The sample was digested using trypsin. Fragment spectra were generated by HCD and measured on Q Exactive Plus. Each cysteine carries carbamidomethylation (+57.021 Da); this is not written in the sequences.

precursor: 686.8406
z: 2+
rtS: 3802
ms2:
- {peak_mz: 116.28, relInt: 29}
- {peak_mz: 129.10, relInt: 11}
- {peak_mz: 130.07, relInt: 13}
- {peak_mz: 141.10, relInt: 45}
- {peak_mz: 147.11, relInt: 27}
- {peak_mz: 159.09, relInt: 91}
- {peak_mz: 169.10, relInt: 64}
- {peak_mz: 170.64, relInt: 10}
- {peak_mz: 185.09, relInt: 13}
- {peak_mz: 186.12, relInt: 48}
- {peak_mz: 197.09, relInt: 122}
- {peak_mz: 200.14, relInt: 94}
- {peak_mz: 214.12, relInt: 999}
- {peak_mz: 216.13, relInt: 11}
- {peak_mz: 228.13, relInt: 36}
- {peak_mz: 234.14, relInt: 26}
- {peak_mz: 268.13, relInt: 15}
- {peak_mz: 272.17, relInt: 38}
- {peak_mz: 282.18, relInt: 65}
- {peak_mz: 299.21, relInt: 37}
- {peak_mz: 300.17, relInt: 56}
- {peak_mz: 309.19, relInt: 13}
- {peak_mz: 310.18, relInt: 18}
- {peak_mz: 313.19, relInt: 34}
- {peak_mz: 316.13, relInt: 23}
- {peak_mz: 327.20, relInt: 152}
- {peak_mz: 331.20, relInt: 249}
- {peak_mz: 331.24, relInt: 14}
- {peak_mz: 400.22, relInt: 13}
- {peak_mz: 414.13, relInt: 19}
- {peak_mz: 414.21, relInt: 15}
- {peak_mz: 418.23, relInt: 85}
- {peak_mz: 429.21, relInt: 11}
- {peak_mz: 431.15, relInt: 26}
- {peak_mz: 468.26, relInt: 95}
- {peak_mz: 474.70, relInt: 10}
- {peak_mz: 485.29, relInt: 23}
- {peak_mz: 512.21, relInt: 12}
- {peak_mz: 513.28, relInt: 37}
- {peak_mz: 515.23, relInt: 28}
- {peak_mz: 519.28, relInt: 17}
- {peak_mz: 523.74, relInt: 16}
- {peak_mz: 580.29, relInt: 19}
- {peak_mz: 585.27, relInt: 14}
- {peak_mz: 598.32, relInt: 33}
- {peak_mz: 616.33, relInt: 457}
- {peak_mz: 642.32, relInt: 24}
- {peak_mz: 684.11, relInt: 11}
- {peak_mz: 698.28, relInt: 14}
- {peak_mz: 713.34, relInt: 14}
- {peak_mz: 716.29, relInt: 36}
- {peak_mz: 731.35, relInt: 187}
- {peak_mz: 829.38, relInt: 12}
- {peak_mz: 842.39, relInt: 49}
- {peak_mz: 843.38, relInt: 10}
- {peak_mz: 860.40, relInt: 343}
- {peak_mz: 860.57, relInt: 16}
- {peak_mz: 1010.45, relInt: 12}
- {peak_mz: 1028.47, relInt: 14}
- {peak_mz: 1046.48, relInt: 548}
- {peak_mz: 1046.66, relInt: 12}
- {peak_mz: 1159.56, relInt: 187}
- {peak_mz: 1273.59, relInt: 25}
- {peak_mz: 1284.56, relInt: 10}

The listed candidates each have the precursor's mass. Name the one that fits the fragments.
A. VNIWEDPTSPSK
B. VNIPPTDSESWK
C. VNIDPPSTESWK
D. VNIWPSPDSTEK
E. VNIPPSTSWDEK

A, that is, VNIWEDPTSPSK. Matched b and y ions by option: 15 for A, 8 for B, 8 for C, 10 for D and 8 for E.

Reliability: 99%
Labelled peaks: 147.11 y(1), 234.14 y(2), 331.20 y(3), 418.23 y(4), 519.28 y(5), 616.33 y(6), 731.35 y(7), 860.40 y(8), 1046.48 y(9), 523.74 y(9)++, 1159.56 y(10), 214.12 b(2), 327.20 b(3), 513.28 b(4), 642.32 b(5), 129.10 y(1)-H2O, 216.13 y(2)-H2O, 313.19 y(3)-H2O, 400.22 y(4)-H2O, 598.32 y(6)-H2O, 713.34 y(7)-H2O, 842.39 y(8)-H2O, 843.38 y(8)-NH3, 1028.47 y(9)-H2O, 515.23 y(9)-NH3++, 197.09 b(2)-NH3, 309.19 b(3)-H2O, 310.18 b(3)-NH3, 186.12 a(2), 299.21 a(3), 485.29 a(4), 185.09 internal SP, 200.14 internal NI-CO, 228.13 internal NI, 272.17 internal IW-CO, 300.17 internal IW, 316.13 internal WE, 414.21 internal NIW, 429.21 internal IWE, 431.15 internal WED, 159.09 imm W